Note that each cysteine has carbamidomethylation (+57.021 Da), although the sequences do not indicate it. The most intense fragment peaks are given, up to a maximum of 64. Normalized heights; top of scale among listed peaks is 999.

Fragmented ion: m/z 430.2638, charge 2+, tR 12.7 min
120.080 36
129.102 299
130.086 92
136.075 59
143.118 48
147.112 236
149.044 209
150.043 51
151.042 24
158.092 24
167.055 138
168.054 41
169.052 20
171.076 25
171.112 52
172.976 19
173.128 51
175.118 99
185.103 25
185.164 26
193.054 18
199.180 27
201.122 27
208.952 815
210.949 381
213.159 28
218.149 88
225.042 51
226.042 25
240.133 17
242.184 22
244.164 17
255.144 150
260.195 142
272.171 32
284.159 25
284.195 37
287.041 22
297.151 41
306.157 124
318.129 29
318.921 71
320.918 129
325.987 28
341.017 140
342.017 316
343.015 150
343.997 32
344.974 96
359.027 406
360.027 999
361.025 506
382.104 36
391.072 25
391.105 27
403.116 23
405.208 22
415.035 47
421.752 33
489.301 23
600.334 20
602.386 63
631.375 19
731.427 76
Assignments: y1 +K = 147.112, y2 +I = 260.195, y4 +TQ = 489.301, y5 +L = 602.386, y6 +E = 731.427, b5 = 600.334, y1-H2O = 129.102, y1-NH3 = 130.086, y2-H2O = 242.184, b2-H2O = 240.133, parent-NH3 2+ = 421.752
Best hit: KELTQIK (75%)

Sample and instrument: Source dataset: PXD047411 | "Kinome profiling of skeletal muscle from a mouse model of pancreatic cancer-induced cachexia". Taxon: Mus musculus. Recorded for this sample: strain: C57BL/6J; material: quadriceps muscle; extract: multiplexed kinase inhibitor bead enrichment. Proteolysis was carried out with trypsin. For these measurements the instrument was Q Exactive HF and fragmentation was done by HCD.